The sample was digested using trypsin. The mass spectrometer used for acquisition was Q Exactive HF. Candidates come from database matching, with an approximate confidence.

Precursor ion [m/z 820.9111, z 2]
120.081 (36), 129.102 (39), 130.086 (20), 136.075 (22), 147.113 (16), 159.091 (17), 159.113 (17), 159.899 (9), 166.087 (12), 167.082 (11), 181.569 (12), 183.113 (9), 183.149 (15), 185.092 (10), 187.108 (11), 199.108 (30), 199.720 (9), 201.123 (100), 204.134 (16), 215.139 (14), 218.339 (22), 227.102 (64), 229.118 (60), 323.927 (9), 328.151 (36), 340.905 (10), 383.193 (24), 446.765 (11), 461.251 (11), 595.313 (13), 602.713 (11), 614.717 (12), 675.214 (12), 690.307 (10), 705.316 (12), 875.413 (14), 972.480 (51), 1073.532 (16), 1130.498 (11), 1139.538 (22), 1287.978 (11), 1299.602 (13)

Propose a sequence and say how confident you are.
DILPETPGLDEAWGK, probability 0.99

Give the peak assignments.
129.10 y1-H2O; 130.09 y1-NH3; 147.11 y1; 159.09 W immonium; 187.11 y2-NH3; 199.11 internal TP; 201.12 a2; 204.13 y2; 227.10 internal PE; 229.12 b2; 328.15 internal PET; 383.19 internal PGLD; 461.25 y4; 705.32 y6; 875.41 y8; 972.48 y9; 1073.53 y10; 1299.60 y12

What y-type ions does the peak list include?
y1, y2, y4, y6, y8, y9, y10 and y12.

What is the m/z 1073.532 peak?
m/z 1073.532 represents y10, namely the last 10 residues (TPGLDEAWGK), charge 1+.

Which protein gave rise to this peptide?
FAD/NAD(P)-binding domain-containing protein (ALT_6265, A0AAN4PMD6, Aspergillus lentulus), residues 141 to 155; the same sequence is also encoded elsewhere (other genes: 2).

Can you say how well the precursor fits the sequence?
The error is -1.0 ppm, given a calculated m/z of 820.9120.